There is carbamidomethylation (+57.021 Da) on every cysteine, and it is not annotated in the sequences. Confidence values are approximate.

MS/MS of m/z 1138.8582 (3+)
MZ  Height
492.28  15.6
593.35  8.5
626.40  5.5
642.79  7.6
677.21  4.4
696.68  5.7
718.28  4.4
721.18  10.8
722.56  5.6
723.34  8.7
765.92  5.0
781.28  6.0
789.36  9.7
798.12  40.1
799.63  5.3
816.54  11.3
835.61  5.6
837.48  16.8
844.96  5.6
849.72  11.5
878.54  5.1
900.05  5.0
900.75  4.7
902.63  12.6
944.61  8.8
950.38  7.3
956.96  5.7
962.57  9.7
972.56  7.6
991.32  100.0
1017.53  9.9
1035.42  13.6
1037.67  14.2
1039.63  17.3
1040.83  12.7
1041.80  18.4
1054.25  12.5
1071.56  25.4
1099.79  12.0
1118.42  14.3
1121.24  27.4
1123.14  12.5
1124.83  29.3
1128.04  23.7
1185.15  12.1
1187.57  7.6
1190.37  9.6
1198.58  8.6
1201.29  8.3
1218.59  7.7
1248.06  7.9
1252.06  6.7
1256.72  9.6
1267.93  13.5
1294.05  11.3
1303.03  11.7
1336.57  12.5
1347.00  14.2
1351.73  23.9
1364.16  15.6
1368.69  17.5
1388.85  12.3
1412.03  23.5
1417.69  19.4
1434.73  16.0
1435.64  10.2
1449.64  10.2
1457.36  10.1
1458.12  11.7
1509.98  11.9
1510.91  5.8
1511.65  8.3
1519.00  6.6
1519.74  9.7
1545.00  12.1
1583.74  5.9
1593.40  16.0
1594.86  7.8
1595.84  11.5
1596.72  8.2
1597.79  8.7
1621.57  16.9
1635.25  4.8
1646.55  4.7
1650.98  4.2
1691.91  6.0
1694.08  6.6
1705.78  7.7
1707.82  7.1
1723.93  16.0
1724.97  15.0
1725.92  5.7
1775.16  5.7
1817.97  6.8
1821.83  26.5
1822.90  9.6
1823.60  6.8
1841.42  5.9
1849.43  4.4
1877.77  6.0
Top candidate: ADDSGFQSNNLWVGSLT(fo)PETTESDLTELFGR
ID confidence: medium
Could also be: ADDSGFQSNNLWVGS(fo)LTPETTESDLTELFGR, very low
Fragment annotation for the first candidate:
492.28: y4
722.56: y6
835.61: y7
1037.67: y9
1267.93: y11
1368.69: y12
1594.86: y14
798.12: y14 2+
1723.93: y15
962.57: y17 2+
991.32: y18 2+
1190.37: y21 2+
1412.03: y25 2+
593.35: b6
721.18: b7
1434.73: b13
1691.91: b16
1519.00: b28 2+
1351.73: y12-NH3
1417.69: b13-NH3
837.48: b16-H2O 2+
1388.85: b26-H2O 2+
1509.98: b28-H2O 2+
1435.64: b13 13C
1724.97: y15 13C

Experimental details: Sample species: Arabidopsis thaliana. The protease here was trypsin. Data were collected on LTQ Orbitrap Velos. Fragment tolerance: 0.5 m/z.